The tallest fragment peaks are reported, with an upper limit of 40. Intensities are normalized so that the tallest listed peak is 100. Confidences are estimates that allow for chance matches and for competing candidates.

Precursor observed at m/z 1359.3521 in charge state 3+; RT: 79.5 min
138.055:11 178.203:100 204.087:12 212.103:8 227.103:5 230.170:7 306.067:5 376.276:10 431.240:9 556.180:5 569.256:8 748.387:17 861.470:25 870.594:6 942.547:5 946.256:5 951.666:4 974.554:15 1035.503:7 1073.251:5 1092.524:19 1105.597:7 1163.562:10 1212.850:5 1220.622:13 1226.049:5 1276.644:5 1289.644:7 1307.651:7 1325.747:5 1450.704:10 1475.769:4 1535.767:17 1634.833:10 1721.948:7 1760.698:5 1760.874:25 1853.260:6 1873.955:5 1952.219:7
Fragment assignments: 1035.50: y9, 1092.52: y10 +G, 1163.56: y11 +A, 1276.64: y12 +L, 1450.70: y14 +SS, 1760.87: y17 +PNV, 1873.96: y18 +L, 748.39: b6, 861.47: b7 +I, 974.55: b8 +I, 1105.60: b9 +M, 1220.62: b10 +D, 1307.65: b11 +S, 1535.77: b13 +VE, 1634.83: b14 +V, 1289.64: b11-H2O, 212.10: PN internal, 227.10: PE internal, 569.26: PEENV internal, 230.17: intact tag
Best hit: (tmt)-ASATGMIIMDSVEVPEENVLPNVSSLAGPFGC(cam)LNTAR (probable, 90%)
Mods: a TMT 6/10/11-plex tag on the N-terminus and carbamidomethylation on C32
Calculated monoisotopic mass: 4075.0267 Da
Precursor error: +1.9 ppm
Matched intensity: 51%
Cleavages seen: 15 of 36
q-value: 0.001
Species: Mus musculus
Observed mass: 4075.034 Da
Order not shown by the fragments: A1-M6, V12-E13, P15-V19, P21-V23, P29-R37

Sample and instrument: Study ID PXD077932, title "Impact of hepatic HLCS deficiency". The sample is from Mus musculus. Experimental condition: run type: fraction series; material: liver; genotype: Hlcs floxed; time: 24 h fasted; tmt mix: eGFP-injected control and iCre-injected Hlcs liver knockout; fraction: 7. The digest was prepared with trypsin. Spectra were recorded on Orbitrap Fusion Lumos using HCD fragmentation.